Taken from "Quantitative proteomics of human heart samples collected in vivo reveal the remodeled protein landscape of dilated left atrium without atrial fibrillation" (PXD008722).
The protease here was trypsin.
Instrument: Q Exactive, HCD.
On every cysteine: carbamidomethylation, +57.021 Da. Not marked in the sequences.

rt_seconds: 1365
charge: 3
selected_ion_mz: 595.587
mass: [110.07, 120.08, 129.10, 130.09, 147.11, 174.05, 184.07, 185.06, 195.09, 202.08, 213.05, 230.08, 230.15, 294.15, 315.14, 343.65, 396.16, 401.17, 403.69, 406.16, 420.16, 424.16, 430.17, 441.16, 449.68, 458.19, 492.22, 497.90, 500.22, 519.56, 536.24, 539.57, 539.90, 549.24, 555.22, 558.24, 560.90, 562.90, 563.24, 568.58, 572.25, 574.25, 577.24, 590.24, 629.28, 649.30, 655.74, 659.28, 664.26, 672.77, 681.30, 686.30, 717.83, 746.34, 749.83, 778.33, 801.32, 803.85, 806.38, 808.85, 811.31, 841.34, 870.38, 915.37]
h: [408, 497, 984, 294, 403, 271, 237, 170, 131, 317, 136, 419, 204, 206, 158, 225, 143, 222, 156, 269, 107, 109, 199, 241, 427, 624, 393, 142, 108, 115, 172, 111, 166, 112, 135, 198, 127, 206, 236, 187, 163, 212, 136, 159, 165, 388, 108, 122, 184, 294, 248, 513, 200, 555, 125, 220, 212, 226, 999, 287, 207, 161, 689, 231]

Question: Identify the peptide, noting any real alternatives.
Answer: NDGHYRGDPNW[+31.9898]FM[+15.9949]K (fairly confident, 90%)

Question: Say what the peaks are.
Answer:
147.11,y1
294.15,y2
659.28,y4
870.38,y6
681.30,y10^2
749.83,y11^2
500.22,y11^3
778.33,y12^2
230.08,b2
424.16,b4
915.37,b8
458.19,b8^2
672.77,b11^2
129.10,y1-H2O
130.09,y1-NH3
230.15,y2-CH4SO
806.38,y6-CH4SO
649.30,y10-CH4SO^2
717.83,y11-CH4SO^2
746.34,y12-CH4SO^2
213.05,b2-NH3
449.68,b8-NH3^2
555.22,b10-NH3^2
664.26,b11-NH3^2
811.31,b13-NH3^2
202.08,a2
396.16,a4
574.25,precursor-CH4SO^3
430.17,int PNW[+31.9898]
492.22,int YRGD
577.24,int PNW[+31.9898]F
110.07,imm(H)
120.08,imm(F)